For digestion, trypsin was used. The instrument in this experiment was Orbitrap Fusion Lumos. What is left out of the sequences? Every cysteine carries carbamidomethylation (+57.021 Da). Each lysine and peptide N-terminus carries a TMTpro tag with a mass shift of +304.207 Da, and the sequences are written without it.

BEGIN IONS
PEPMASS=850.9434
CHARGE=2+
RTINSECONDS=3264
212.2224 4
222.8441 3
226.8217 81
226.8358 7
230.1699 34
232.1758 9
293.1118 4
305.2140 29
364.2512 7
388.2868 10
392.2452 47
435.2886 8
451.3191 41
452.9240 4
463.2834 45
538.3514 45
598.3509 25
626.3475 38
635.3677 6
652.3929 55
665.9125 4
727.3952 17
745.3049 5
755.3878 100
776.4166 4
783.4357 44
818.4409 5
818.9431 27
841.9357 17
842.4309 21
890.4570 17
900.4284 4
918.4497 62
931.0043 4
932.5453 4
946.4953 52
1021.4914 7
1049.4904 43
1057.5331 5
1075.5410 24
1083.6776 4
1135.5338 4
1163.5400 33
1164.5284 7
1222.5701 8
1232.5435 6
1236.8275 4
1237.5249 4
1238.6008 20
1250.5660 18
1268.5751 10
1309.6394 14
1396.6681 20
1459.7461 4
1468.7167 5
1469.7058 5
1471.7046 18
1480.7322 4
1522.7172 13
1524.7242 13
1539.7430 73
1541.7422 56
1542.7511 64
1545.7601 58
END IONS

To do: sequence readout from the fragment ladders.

The uncharged mass of the precursor at m/z 850.9434 (2+) is 1699.872 Da.

Start at 19.018 (water plus a proton) and follow the y series from the C-terminus:
y1 451.3191: +432.3013 = K(+304.21)
y2 538.3514: +87.0323 = S
y3 652.3929: +114.0415 = N
y4 783.4357: +131.0428 = M
y5 946.4953: +163.0596 = Y
y6 1075.5410: +129.0457 = E
y7 1238.6008: +163.0598 = Y
y8 1309.6394: +71.0386 = A
Going from the last y ion to the whole peptide (MH+): 391.24 = S with the terminal +304.21

Take a proton (1.007) as the start and read the b series from the N-terminus:
b1 392.2452: +391.2379 = S with the terminal +304.21
b2 463.2834: +71.0382 = A
b3 626.3475: +163.0641 = Y
b4 755.3878: +129.0403 = E
b5 918.4497: +163.0619 = Y
b6 1049.4904: +131.0407 = M
b7 1163.5400: +114.0496 = N
b8 1250.5660: +87.0260 = S
Remaining mass between the last b ion and MH+ - H2O: 432.30 = K(+304.21)

The peptide SAYEYMNSK is the match, with a theoretical mass of 1699.874 Da.

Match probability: 99%
Interpreted peaks: 451.3191 y1; 538.3514 y2; 652.3929 y3; 783.4357 y4; 946.4953 y5; 1075.5410 y6; 1238.6008 y7; 1309.6394 y8; 392.2452 b1; 463.2834 b2; 626.3475 b3; 755.3878 b4; 918.4497 b5; 1049.4904 b6; 1163.5400 b7; 1250.5660 b8; 635.3677 y3-NH3; 1057.5331 y6-H2O; 364.2512 a1; 435.2886 a2; 598.3509 a3; 727.3952 a4; 890.4570 a5; 1021.4914 a6; 1135.5338 a7; 1222.5701 a8; 841.9357 precursor-H2O 2+; 842.4309 precursor-NH3 2+; 293.1118 internal-YE; 305.2140 intact tag